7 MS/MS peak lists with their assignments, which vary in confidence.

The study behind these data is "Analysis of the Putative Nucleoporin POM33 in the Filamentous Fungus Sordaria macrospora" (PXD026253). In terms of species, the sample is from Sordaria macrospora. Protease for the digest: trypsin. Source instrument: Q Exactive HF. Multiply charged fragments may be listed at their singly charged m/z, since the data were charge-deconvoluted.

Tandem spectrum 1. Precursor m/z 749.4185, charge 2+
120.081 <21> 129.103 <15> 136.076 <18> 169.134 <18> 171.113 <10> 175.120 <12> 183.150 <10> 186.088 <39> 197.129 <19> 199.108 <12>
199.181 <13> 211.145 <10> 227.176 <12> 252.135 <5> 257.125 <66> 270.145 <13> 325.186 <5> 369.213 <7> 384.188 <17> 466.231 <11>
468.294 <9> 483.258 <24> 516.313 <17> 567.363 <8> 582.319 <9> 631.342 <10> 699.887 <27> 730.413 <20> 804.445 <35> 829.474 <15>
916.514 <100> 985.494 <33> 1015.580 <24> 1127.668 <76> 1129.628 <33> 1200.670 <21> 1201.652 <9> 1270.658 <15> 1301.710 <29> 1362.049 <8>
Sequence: VPTANVSVVDLT[+27.9949]VR
Estimated probability: 85%
Other contenders: nothing close
Explained intensity: 58%; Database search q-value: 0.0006
Matched peaks: 175.120 -> y(1) +R | 516.313 -> y(4) +LT[+27.9949]V | 631.342 -> y(5) +D | 730.413 -> y(6) +V | 829.474 -> y(7) +V | 916.514 -> y(8) +S | 1015.580 -> y(9) +V | 1129.628 -> y(10) +N | 1200.670 -> y(11) +A | 1301.710 -> y(12) +T | 699.887 -> y(13)^2 +P | 197.129 -> b(2) +VP | 369.213 -> b(4) +TA | 483.258 -> b(5) +N | 582.319 -> b(6) +V | 466.231 -> b(5)-NH3 | 169.134 -> a(2) | 171.113 -> internal PT-CO | 186.088 -> internal AN | 199.108 -> internal PT | 252.135 -> internal PTA-H2O | 270.145 -> internal PTA | 384.188 -> internal PTAN

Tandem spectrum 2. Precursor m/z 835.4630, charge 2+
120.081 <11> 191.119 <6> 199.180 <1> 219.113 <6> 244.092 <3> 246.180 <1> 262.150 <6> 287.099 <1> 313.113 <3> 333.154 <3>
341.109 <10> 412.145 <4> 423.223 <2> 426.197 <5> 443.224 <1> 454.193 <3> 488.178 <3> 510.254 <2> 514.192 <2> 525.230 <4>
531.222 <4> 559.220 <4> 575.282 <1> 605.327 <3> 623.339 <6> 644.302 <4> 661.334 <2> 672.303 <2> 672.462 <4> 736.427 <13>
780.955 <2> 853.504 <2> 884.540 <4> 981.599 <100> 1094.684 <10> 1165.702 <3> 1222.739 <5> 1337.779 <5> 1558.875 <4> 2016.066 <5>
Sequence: FANN[+0.9840]GALPPDLSLIVK
Estimated probability: 99%
Other contenders: nothing close
Explained intensity: 69%; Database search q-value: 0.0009
Matched peaks: 246.180 -> y(2) +VK | 672.462 -> y(6) | 884.540 -> y(8) +PD | 981.599 -> y(9) +P | 1094.684 -> y(10) +L | 1165.702 -> y(11) +A | 1222.739 -> y(12) +G | 1337.779 -> y(13) +N[+0.9840] | 219.113 -> b(2) +FA | 333.154 -> b(3) +N | 488.178 -> b(5)-NH3 | 559.220 -> b(6)-NH3 | 672.303 -> b(7)-NH3 | 191.119 -> a(2) | 244.092 -> internal N[+0.9840]GA | 287.099 -> internal NN[+0.9840]G | 423.223 -> internal LPPD | 510.254 -> internal PPDLS | 623.339 -> internal PPDLSL | 120.081 -> immonium F

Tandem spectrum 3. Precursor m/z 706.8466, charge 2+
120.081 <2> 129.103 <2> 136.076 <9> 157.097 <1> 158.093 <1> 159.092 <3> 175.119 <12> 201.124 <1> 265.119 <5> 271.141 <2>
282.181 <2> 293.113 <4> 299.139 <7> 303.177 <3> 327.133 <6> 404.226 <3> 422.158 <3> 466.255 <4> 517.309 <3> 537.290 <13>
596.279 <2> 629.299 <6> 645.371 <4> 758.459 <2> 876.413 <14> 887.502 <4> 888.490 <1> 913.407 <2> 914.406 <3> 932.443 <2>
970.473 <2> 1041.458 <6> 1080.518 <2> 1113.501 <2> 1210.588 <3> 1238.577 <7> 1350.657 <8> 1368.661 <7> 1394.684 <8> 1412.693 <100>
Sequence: YYVTVIDAPGHR with a sodium ion in place of a proton (+21.982 Da) (unlocalised)
Estimated probability: 40%
Other contenders: nothing close
Matched peaks: 175.119 -> y(1) +R | 466.255 -> y(4) +PGH | 537.290 -> y(5) +A | 327.133 -> b(2) +YY | 876.413 -> b(7) | 1238.577 -> b(11) | 158.093 -> y(1)-NH3 | 970.473 -> y(9)-NH3 | 299.139 -> a(2) | 1210.588 -> a(11) | 1412.693 -> precursor | 136.076 -> immonium Y

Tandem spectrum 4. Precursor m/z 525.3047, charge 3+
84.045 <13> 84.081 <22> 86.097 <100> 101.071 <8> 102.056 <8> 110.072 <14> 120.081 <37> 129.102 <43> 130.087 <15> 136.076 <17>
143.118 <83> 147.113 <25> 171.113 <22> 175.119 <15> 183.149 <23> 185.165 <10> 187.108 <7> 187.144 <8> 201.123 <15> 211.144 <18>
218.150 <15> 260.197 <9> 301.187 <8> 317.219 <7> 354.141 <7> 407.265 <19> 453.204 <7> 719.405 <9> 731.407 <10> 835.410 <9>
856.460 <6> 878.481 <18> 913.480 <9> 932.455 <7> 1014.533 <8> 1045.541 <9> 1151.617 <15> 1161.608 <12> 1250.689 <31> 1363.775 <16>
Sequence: LPLVGGH[+57.0215]EGAGIVVAK
Estimated probability: 50%
Other contenders: LPLVGGHE[+57.0215]GAGIVVAK, 20%
Positional isomers that this scan does not fully resolve.
Matched peaks, assuming the first: 147.113 -> y(1) +K | 218.150 -> y(2) +A | 317.219 -> y(3) +V | 1151.617 -> y(12) | 1250.689 -> y(13) +V | 1363.775 -> y(14) +L | 211.144 -> b(2) +LP | 1045.541 -> b(11) | 129.102 -> y(1)-H2O | 130.087 -> y(1)-NH3 | 201.123 -> y(2)-NH3 | 183.149 -> a(2) | 143.118 -> internal GI-CO | 171.113 -> internal GI | 84.045 -> immonium E-H2O | 84.081 -> immonium K-NH3 | 86.097 -> immonium L/I | 102.056 -> immonium E | 110.072 -> immonium H

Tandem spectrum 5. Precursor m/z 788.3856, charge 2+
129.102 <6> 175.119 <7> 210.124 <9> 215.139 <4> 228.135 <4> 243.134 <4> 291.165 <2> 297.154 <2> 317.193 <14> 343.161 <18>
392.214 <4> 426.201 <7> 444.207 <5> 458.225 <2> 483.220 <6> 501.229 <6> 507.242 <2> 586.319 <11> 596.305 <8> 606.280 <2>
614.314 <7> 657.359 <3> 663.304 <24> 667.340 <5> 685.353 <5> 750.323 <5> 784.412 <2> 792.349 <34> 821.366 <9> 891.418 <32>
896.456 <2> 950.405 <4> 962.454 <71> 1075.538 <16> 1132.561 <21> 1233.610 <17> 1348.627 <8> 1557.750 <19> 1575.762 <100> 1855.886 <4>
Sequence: [+27.9949]-KADTGIAVEGSSDAAR
Estimated probability: 80%
Other contenders: nothing close
Matched peaks: 175.119 -> y(1) +R | 317.193 -> y(3) +AA | 606.280 -> y(6) +SSD | 663.304 -> y(7) +G | 792.349 -> y(8) +E | 891.418 -> y(9) +V | 962.454 -> y(10) +A | 1075.538 -> y(11) +I | 1132.561 -> y(12) +G | 1233.610 -> y(13) +T | 1348.627 -> y(14) +D | 228.135 -> b(2) +[+27.9949]-KA | 343.161 -> b(3) +D | 444.207 -> b(4) +T | 501.229 -> b(5) +G | 614.314 -> b(6) +I | 685.353 -> b(7) +A | 784.412 -> b(8) +V | 210.124 -> b(2)-H2O | 426.201 -> b(4)-H2O | 483.220 -> b(5)-H2O | 596.305 -> b(6)-H2O | 667.340 -> b(7)-H2O | 129.102 -> a(1) | 586.319 -> a(6) | 657.359 -> a(7) | 1575.762 -> precursor

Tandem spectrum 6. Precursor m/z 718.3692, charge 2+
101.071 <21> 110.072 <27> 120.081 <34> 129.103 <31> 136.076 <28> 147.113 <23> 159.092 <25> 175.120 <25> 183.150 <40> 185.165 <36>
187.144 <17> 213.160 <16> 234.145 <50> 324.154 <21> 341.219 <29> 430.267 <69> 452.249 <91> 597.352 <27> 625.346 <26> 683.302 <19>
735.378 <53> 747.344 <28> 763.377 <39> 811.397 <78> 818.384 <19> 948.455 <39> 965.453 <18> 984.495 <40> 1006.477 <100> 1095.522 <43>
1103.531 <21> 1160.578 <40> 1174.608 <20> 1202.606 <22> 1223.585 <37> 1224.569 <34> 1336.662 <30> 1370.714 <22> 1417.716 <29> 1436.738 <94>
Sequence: VLQFHPFDPVSK with a sodium ion in place of a proton (+21.982 Da); the site is not settled
Estimated probability: 90%
Other contenders: nothing close
Matched peaks: 147.113 -> y(1) +K | 234.145 -> y(2) +S | 430.267 -> y(4) +PV | 811.397 -> y(7) +PFD[+21.9819] | 948.455 -> y(8) +H | 1095.522 -> y(9) +F | 1223.585 -> y(10) +Q | 1336.662 -> y(11) +L | 213.160 -> b(2) +VL | 341.219 -> b(3) +Q | 625.346 -> b(5) +FH | 1006.477 -> b(8) +PFD[+21.9819] | 1103.531 -> b(9) +P | 1202.606 -> b(10) +V | 129.103 -> y(1)-H2O | 185.165 -> a(2) | 597.352 -> a(5) | 1174.608 -> a(10) | 101.071 -> immonium Q | 110.072 -> immonium H | 120.081 -> immonium F

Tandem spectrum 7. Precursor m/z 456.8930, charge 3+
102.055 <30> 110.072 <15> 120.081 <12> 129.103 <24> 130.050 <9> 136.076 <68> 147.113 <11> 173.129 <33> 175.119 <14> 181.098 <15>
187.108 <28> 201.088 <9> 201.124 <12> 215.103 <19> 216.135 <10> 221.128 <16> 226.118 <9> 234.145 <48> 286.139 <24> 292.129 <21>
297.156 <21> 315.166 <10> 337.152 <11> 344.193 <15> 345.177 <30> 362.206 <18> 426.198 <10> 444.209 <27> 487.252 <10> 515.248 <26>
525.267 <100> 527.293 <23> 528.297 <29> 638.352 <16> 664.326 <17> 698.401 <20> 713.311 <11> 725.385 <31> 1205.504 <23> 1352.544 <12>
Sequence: [+27.9949]-SKAEAESLYQSK
Estimated probability: 85%
Other contenders: nothing close
Explained intensity: 68%; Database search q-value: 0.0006
Matched peaks: 147.113 -> y(1) +K | 234.145 -> y(2) +S | 362.206 -> y(3) +Q | 525.267 -> y(4) +Y | 638.352 -> y(5) +L | 725.385 -> y(6) +S | 315.166 -> b(3) +[+27.9949]-SKA | 444.209 -> b(4) +E | 515.248 -> b(5) +A | 129.103 -> y(1)-H2O | 344.193 -> y(3)-H2O | 345.177 -> y(3)-NH3 | 226.118 -> b(2)-H2O | 297.156 -> b(3)-H2O | 426.198 -> b(4)-H2O | 713.311 -> b(7)-H2O | 216.135 -> a(2) | 487.252 -> a(5) | 173.129 -> internal SL-CO | 201.088 -> internal AE | 201.124 -> internal SL | 292.129 -> internal YQ | 102.055 -> immonium E | 136.076 -> immonium Y